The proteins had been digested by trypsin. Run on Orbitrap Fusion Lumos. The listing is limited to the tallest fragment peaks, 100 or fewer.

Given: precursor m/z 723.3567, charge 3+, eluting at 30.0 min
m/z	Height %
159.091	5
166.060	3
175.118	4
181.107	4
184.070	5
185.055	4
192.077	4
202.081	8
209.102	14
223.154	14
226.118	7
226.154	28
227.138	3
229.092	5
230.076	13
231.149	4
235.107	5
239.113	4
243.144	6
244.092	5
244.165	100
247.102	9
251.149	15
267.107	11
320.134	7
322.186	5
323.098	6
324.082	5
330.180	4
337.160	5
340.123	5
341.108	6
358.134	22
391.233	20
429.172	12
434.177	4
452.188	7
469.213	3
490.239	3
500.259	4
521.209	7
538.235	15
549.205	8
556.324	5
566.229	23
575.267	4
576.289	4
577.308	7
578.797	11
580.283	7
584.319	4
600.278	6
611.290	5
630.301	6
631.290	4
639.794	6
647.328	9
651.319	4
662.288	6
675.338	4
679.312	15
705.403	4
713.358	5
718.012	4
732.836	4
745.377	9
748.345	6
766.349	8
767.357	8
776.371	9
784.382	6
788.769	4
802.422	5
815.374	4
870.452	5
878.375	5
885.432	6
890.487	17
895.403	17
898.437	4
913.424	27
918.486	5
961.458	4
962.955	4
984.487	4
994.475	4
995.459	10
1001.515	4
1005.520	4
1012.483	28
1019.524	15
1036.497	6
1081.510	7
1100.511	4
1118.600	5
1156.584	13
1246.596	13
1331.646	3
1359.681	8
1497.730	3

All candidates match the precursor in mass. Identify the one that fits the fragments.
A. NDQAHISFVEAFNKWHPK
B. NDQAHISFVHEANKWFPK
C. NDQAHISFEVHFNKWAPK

NDQAHISFVHEANKWFPK, listed as B.

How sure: firm
Matched peaks:
| m/z | ion |
|---|---|
| 244.17 | y2+ |
| 391.23 | y3+ |
| 577.31 | y4+ |
| 705.40 | y5+ |
| 890.49 | y7+ |
| 1019.52 | y8+ |
| 1156.58 | y9+ |
| 578.80 | y9++ |
| 745.38 | y12++ |
| 870.45 | y14++ |
| 230.08 | b2+ |
| 358.13 | b3+ |
| 429.17 | b4+ |
| 566.23 | b5+ |
| 679.31 | b6+ |
| 766.35 | b7+ |
| 1012.48 | b9+ |
| 575.27 | b10++ |
| 639.79 | b11++ |
| 962.96 | b16++ |
| 226.15 | y2-H2O+ |
| 227.14 | y2-NH3+ |
| 802.42 | y6-NH3+ |
| 1001.52 | y8-H2O+ |
| 340.12 | b3-H2O+ |
| 341.11 | b3-NH3+ |
| 549.21 | b5-NH3+ |
| 662.29 | b6-NH3+ |
| 895.40 | b8-H2O+ |
| 994.48 | b9-H2O+ |
| 995.46 | b9-NH3+ |
| 202.08 | a2+ |
| 538.24 | a5+ |
| 651.32 | a6+ |
| 984.49 | a9+ |
| 181.11 | internal AH-CO |
| 209.10 | internal AH |
| 223.15 | internal HI-CO |
| 235.11 | internal SF |
| 239.11 | internal HE-CO |
| 243.14 | internal NK |
| 244.09 | internal DQ |
| 251.15 | internal HI |
| 267.11 | internal HE |
| 322.19 | internal AHI |
| 337.16 | internal QAH |
| 452.19 | internal DQAH |
| 500.26 | internal ANKW |
| 576.29 | internal NKWF |
| 159.09 | immonium W |